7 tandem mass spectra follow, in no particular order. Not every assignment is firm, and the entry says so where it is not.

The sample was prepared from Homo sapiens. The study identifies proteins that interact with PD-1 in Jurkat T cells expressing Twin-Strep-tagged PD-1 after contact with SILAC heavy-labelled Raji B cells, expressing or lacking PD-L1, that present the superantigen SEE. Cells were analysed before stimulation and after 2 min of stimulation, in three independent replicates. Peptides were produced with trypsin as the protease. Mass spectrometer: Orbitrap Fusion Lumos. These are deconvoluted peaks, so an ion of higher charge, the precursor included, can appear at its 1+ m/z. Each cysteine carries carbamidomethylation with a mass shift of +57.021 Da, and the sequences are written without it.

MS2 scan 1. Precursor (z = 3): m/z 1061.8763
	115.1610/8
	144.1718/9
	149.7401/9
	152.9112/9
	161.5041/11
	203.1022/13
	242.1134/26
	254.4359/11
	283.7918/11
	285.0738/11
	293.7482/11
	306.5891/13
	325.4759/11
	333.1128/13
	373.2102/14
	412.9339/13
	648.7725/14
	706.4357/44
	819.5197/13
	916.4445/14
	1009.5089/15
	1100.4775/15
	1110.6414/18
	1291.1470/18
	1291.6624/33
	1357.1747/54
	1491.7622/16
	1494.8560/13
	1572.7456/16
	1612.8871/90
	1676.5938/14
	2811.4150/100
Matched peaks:
- 203.10: b2
- 242.11: b3-H2O
- 373.21: b4
- 706.44: y6
- 819.52: y7
- 1110.64: y10
- 1291.15: y24²⁺
- 1612.89: y14
- 2811.42: y26
Interpretation: TTGIVMDSGDGVTHTVPIYEGYALPHAILR (60%)

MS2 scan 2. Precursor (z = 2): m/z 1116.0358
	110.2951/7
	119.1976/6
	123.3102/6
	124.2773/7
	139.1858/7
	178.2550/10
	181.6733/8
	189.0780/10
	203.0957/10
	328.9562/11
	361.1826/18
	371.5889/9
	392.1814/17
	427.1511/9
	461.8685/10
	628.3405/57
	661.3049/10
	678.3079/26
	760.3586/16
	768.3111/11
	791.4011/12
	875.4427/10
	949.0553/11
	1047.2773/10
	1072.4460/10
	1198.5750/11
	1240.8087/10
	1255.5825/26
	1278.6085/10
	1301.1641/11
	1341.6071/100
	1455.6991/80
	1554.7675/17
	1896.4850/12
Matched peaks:
- 361.18: y3
- 392.18: b3
- 628.34: y6
- 678.31: b6
- 791.40: y7
- 1341.61: y13
Interpretation: DLYANTVLSGGTTM[Oxidation]YPGIADR (90%)
Bond coverage: 6 of 20
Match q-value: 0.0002
Stretches of unproven order: D1-Y3, A4-T6, V7-L8, S9-M14, P16-I18, A19-R21

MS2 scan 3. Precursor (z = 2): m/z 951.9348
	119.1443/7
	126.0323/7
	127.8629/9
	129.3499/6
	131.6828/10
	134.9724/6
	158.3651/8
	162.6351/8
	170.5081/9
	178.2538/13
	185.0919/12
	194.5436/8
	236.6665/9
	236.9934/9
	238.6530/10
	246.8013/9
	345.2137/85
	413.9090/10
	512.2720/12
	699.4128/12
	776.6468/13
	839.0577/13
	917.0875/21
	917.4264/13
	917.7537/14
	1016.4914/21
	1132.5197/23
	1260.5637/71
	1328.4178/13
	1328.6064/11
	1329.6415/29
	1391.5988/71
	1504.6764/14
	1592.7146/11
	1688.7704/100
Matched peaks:
- 185.09: internal-PS
- 345.21: y3
- 512.27: b5
- 1016.49: y10
- 1260.56: y12
- 1391.60: y13
- 1504.68: y14
- 1688.77: y16
Interpretation: VDPSLMEDSDDGPSLPTK (90%)
Bond coverage: 6 of 17
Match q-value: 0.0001
Stretches of unproven order: V1-D2, P3-S4, E7-D8, S9-L15, P16-K18

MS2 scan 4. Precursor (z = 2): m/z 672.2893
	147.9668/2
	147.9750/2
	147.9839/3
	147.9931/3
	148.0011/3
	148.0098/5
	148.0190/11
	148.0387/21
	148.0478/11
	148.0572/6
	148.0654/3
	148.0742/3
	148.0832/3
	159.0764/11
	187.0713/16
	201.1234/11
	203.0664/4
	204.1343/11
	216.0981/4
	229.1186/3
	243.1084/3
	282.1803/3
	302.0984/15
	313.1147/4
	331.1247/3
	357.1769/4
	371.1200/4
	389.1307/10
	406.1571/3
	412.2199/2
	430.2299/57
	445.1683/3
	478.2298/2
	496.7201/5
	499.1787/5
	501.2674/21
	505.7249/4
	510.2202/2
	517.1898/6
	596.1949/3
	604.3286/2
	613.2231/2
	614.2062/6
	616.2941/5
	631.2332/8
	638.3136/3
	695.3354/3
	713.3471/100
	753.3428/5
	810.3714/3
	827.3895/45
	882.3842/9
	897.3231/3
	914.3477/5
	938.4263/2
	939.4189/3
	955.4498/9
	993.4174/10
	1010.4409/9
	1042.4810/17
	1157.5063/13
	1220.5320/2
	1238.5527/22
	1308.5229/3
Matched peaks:
- 159.08: a2
- 187.07: b2
- 203.07: internal-DS
- 204.13: y2
- 216.10: internal-SQ
- 243.11: internal-QN
- 302.10: b3
- 313.11: internal-DSQ-H2O
- 331.12: internal-DSQ
- 357.18: y7²⁺
- 371.12: b4-H2O
- 389.13: b4
- 412.22: y4-H2O
- 430.23: y4
- 445.17: internal-DSQN
- 478.23: y9²⁺
- 499.18: b5-H2O
- 501.27: y5
- 510.22: internal-PDAPE
- 517.19: b5
- 613.22: b6-H2O
- 614.21: b6-NH3
- 616.29: y6
- 631.23: b6
- 695.34: y7-H2O
- 713.35: y7
- 810.37: y8-NH3
- 827.39: y8
- 897.32: b9-NH3
- 914.35: b9
- 938.43: y9-NH3
- 955.45: y9
- 1042.48: y10
- 1157.51: y11
Interpretation: DADSQNPDAPEGK (99%)
Bond coverage: 9 of 12
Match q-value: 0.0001
Stretches of unproven order: D1-A2, P10-E11, G12-K13

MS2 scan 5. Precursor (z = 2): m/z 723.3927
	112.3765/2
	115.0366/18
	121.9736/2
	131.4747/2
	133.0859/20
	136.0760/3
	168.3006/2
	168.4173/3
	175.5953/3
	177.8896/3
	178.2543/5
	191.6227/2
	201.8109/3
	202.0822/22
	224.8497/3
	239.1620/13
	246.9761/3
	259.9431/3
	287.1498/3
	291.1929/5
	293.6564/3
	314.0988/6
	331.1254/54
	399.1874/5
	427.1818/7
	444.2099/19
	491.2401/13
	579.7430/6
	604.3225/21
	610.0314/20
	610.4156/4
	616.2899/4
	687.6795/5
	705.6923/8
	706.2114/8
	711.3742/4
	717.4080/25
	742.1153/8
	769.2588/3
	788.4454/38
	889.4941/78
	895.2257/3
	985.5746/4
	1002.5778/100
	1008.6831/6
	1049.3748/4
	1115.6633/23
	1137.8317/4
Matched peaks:
- 202.08: b2
- 314.10: b3-NH3
- 331.13: b3
- 427.18: b4-NH3
- 444.21: b4
- 491.24: y4
- 604.32: y5
- 711.37: b7-H2O
- 717.41: y6
- 788.45: y7
- 889.49: y8
- 1002.58: y9
- 1115.66: y10
Interpretation: SNEILTAIIQGMR (99%)
Bond coverage: 8 of 12
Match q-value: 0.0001
Stretches of unproven order: S1-N2, Q10-R13

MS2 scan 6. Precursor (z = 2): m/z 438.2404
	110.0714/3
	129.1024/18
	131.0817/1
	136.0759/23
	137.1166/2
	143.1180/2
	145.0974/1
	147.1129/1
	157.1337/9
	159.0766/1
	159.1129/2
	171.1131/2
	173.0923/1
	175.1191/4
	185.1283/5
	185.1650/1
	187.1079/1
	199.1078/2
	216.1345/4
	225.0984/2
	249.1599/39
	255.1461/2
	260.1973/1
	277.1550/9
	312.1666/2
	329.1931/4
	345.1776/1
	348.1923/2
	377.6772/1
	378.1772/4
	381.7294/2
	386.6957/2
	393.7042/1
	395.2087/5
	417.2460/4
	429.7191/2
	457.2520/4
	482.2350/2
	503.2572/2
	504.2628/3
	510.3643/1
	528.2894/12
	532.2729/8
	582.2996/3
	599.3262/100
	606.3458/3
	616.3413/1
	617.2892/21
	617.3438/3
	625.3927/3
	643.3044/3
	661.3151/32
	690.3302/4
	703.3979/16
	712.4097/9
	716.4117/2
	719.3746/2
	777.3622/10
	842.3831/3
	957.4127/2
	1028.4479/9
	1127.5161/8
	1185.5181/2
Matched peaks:
- 136.08: imm Y
- 157.13: internal-IA-CO
- 175.12: y1
- 185.13: internal-IA
- 249.16: a2
- 255.15: y2-NH3
- 277.16: b2
- 312.17: y3-NH3
- 329.19: y3
- 348.19: b3
- 457.25: y4
- 528.29: y5
- 582.30: y6-NH3
- 599.33: y6
- 712.41: y7
Interpretation: YIAAQGPR (99%)
Bond coverage: 6 of 7
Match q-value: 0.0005
Stretches of unproven order: G6-P7

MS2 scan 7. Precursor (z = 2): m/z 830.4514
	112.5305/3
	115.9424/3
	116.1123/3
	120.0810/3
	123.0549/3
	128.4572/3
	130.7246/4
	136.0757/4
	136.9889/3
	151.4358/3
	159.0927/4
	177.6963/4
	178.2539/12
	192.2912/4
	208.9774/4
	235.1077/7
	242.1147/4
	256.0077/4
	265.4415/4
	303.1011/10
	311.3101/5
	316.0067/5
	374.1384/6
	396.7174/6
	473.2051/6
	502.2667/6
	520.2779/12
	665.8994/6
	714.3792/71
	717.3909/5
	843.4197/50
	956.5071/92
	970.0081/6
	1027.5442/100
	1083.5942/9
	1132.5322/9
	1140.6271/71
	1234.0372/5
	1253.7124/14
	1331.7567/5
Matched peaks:
- 120.08: imm F
- 235.11: internal-SF
- 242.11: b3-H2O
- 502.27: b5-H2O
- 520.28: b5
- 714.38: y6
- 843.42: y7
- 956.51: y8
- 1027.54: y9
- 1140.63: y10
- 1253.71: y11
Interpretation: ATSFLLALEPELEAR (90%)
Bond coverage: 6 of 14
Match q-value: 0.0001
Stretches of unproven order: A1-F4, P10-R15